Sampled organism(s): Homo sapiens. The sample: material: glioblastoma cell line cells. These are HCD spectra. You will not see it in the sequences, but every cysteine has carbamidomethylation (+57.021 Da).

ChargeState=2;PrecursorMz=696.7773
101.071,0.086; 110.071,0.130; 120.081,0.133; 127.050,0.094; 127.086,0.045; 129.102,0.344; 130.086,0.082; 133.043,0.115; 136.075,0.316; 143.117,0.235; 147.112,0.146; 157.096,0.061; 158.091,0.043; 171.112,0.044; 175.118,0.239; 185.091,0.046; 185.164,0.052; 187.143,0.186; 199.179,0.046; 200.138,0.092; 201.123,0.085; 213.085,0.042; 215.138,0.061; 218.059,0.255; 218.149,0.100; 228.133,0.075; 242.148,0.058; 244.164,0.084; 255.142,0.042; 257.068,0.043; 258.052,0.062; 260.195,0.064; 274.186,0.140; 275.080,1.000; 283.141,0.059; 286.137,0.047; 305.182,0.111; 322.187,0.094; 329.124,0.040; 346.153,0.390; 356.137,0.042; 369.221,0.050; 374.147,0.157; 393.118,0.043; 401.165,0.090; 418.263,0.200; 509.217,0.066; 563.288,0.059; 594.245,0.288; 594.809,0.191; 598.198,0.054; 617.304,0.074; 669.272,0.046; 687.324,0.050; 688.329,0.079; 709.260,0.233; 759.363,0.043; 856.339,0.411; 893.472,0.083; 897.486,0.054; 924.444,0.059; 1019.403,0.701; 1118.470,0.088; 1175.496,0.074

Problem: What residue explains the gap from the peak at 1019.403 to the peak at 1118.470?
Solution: A residue mass of 99.068, that of valine (V), matches the observed gap of 99.067.

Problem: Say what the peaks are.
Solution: 275.08 [b3]; 1019.40 [y7]; 856.34 [y6]; 346.15 [a4]; 129.10 [GV-28 internal]; 136.08 [Imm-Y]; 594.25 [y4]; 218.06 [b2]; 175.12 [y1]; 374.15 [b4]; 274.19 [y2]; 120.08 [Imm-F]; 133.04 [a1]; 1118.47 [y8]; 1175.50 [y9]; 157.10 [GV internal]; 158.09 [y1-17]; 257.07 [b3-18]; 356.14 [b4-18]

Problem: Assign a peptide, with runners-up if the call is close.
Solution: CGGVYFDCCVR
Est. probability: 0.99